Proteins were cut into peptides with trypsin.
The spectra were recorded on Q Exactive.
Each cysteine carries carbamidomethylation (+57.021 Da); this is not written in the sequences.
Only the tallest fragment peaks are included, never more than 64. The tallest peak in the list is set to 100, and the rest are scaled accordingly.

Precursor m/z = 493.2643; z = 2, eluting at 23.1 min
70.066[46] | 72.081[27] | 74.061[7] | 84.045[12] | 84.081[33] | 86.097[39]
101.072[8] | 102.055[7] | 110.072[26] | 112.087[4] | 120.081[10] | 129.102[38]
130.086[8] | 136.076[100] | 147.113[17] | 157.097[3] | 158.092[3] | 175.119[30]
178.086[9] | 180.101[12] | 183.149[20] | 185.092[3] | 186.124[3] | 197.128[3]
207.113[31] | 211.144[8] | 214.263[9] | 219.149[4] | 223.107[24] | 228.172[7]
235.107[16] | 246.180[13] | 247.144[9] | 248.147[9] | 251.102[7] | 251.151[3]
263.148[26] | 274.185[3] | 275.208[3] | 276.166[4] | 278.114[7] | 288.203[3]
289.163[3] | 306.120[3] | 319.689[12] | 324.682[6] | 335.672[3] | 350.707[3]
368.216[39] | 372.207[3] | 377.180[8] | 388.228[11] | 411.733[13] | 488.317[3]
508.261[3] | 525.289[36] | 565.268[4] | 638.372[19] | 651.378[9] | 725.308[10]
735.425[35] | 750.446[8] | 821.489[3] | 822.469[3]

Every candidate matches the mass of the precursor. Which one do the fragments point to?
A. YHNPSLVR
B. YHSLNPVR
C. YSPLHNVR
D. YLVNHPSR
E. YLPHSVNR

C
Matched b and y ion counts: 4 for A, 4 for B, 11 for C, 3 for D and 5 for E.

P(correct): 0.99
Ions assigned: {"70.066": "P immonium", "72.081": "V immonium", "86.097": "L/I immonium", "110.072": "H immonium", "112.087": "R-NH3 immonium", "136.076": "Y immonium", "157.097": "int SP-CO", "158.092": "y1-NH3", "175.119": "y1", "183.149": "int PL-CO", "185.092": "int SP", "211.144": "int PL", "223.107": "a2", "251.102": "b2", "251.151": "int LH", "263.148": "y4++", "274.185": "y2", "319.689": "y5++", "368.216": "y6++", "388.228": "y3", "411.733": "y7++", "508.261": "y4-NH3", "525.289": "y4", "638.372": "y5", "735.425": "y6"}